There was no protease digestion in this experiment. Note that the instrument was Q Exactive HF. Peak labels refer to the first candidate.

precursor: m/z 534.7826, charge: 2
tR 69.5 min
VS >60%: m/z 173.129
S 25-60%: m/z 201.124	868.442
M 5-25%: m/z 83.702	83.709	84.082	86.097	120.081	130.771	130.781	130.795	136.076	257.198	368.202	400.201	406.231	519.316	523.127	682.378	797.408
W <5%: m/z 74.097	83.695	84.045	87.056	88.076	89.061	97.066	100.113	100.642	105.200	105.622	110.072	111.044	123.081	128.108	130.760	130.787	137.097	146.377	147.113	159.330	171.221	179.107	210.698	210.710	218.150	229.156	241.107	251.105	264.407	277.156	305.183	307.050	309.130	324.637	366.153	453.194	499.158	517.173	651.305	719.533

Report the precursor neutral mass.
It comes to 1067.551 Da, via (m/z − 1.00728) × 2.

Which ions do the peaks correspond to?
147.113 (y1 +K), 218.150 (y2 +A), 305.183 (y3 +S), 406.231 (y4 +T), 519.316 (y5 +L), 682.378 (y6 +Y), 797.408 (y7 +D), 868.442 (y8 +A), 201.124 (b2 +SL), 173.129 (a2), 277.156 (internal YL), 84.082 (immonium K-17), 86.097 (immonium L/I), 136.076 (immonium Y)

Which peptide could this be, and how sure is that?
SLADYLTSAK
Est. probability: 99%
Alternative assignments: none

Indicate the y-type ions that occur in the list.
y1, y2, y3, y4, y5, y6, y7 and y8.

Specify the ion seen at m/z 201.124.
Peak at m/z 201.124, assigned b2: the first 2 residues (SL), charge 1+.